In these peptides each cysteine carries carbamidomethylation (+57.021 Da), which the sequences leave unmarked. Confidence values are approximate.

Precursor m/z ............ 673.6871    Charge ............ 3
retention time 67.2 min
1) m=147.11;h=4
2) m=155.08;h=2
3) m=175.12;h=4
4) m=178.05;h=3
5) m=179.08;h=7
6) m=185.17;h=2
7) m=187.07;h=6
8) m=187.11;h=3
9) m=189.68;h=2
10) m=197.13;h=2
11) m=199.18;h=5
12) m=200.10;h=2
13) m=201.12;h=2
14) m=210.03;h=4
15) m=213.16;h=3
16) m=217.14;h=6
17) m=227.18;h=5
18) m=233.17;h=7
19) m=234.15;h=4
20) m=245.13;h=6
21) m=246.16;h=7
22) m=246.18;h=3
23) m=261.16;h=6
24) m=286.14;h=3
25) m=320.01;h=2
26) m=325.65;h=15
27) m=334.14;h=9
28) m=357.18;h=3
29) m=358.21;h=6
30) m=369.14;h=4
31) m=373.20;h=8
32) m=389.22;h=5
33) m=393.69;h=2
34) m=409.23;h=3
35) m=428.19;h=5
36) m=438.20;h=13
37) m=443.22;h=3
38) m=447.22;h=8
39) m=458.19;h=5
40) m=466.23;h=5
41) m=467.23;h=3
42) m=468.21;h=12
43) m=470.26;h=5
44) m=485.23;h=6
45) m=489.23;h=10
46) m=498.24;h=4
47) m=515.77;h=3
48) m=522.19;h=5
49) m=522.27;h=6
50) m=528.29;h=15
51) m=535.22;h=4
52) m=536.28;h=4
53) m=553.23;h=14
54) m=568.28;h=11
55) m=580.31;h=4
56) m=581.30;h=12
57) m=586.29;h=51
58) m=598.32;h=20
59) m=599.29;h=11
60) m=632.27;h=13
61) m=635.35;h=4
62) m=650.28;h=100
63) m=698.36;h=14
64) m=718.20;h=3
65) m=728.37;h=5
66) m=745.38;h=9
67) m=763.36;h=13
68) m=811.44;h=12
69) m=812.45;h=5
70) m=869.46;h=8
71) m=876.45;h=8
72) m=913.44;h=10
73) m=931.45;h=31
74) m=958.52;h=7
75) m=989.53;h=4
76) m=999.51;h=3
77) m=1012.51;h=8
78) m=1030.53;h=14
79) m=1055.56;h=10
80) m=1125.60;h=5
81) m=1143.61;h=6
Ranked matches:
#1 QAGEVLFADVLLLPN(+0.98)GM(+15.99)SK [99%]
Modified residues: deamidation on N15 and oxidation on M17; Elemental formula: C90H147N21O29S; Monoisotopic mass: 2018.0394 Da; Precursor error: +0.0 ppm; Explained intensity: 68%; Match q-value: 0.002; Observed mass: 2018.039 Da; Order not fixed by the main ion series: Q1-A2, G3-V5, A8-D9, G16-M17
What each peak is: 147.11 y1, 185.17 internal VL-28, 187.07 internal GE, 199.18 internal LL-28, 200.10 b2, 213.16 internal VL, 227.18 internal LL, 233.17 internal LF-28, 234.15 y2, 261.16 internal LF, 286.14 internal GEV, 325.65 y6^2+, 334.14 internal FAD, 357.18 internal AGEV, 369.14 b4-17, 438.20 y4, 447.22 internal LFAD, 467.23 b5-18, 468.21 b5-17, 485.23 b5, 489.23 y5-64, 535.22 y5-18, 553.23 y5, 580.31 b6-18, 581.30 b6-17, 586.29 y6-64, 598.32 b6, 632.27 y6-18, 650.28 y6, 728.37 b7-17, 745.38 b7, 763.36 y7, 812.45 y8-64, 876.45 y8, 913.44 b9-18, 931.45 b9, 989.53 y9, 1012.51 b10-18, 1030.53 b10, 1125.60 b11-18, 1143.61 b11

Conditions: The analysed material came from Fusarium graminearum. The sample: extract: stress granule-enriched fraction. Proteins were digested with trypsin. Acquisition was done on Q Exactive.